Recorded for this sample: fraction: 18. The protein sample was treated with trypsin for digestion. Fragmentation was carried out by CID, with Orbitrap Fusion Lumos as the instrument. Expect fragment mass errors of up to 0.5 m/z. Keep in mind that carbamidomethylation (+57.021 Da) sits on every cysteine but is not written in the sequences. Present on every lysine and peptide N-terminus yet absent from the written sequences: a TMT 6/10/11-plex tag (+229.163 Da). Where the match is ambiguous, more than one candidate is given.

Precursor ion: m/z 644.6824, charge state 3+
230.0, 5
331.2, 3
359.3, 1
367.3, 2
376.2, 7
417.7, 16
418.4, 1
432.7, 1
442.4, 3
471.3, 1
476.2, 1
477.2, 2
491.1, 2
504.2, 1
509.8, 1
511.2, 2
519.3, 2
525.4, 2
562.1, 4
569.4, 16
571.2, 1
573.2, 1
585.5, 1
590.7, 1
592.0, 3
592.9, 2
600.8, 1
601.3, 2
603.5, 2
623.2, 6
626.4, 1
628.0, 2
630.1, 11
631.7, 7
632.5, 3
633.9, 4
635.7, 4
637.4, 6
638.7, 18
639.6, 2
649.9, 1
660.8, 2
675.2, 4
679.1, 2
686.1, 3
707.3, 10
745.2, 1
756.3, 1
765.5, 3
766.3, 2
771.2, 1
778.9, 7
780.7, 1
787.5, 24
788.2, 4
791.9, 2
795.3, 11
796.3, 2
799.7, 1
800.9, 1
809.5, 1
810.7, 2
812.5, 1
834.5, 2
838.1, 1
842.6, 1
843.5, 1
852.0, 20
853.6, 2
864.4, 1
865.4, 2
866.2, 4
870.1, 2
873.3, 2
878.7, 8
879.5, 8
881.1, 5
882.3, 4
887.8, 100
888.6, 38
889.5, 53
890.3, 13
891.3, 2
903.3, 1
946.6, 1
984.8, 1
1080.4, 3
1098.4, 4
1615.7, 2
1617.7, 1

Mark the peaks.
* 376.2 = y1
* 367.3 = y2^2
* 417.7 = y3^2
* 569.4 = y6^2
* 633.9 = y7^2
* 707.3 = y8^2
* 787.5 = y9^2
* 519.3 = b2
* 795.3 = b4
* 1098.4 = b7
* 1080.4 = b7-H2O
* 331.2 = a1
* 638.7 = prec-H2O^3
* 796.3 = b4 M+1

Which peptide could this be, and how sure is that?
ECFESSETKK
Confidence in the match: 99%

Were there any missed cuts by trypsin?
Missed sites: 1, after K9.

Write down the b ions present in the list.
b2, b4 and b7.

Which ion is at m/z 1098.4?
m/z 1098.4 is assigned as b7, that is, the first 7 residues (ECFESSE), charge 1+.